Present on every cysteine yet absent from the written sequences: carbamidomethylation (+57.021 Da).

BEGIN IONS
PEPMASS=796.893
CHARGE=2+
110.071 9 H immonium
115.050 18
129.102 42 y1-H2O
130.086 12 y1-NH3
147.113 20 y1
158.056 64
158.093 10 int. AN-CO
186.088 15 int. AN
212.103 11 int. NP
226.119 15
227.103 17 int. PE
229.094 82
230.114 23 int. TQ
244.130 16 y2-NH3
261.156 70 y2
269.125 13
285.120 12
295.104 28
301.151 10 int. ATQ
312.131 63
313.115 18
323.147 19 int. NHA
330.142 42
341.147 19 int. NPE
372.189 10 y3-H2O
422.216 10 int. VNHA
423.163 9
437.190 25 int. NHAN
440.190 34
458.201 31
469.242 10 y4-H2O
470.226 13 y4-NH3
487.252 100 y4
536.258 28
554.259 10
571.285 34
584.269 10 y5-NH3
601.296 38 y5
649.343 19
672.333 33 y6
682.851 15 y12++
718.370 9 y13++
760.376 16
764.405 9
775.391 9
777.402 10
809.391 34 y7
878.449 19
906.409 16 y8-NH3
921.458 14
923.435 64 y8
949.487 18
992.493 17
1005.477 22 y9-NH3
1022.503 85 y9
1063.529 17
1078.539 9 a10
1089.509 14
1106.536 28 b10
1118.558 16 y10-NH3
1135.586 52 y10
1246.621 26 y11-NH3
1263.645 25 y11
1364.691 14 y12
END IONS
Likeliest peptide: (ac)-N(deam)ATQIVNHANPENK
Conf.: 0.90
Modified residues: acetylation on the N-terminus and deamidation on N1
Monoisotopic mass: 1591.7590 Da
Intensity explained: 59%
Bonds covered: 12 of 13
Measured neutral mass: 1591.771 Da
Order not shown by the fragments: P11-E12

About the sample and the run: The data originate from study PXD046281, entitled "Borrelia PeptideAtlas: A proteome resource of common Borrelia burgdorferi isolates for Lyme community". The sample comes from Borreliella burgdorferi. Conditions of this sample: run type: fraction series; strain: B31-5A4; extract: total proteome, high pH reversed-phase fractionation; fraction: fraction 11.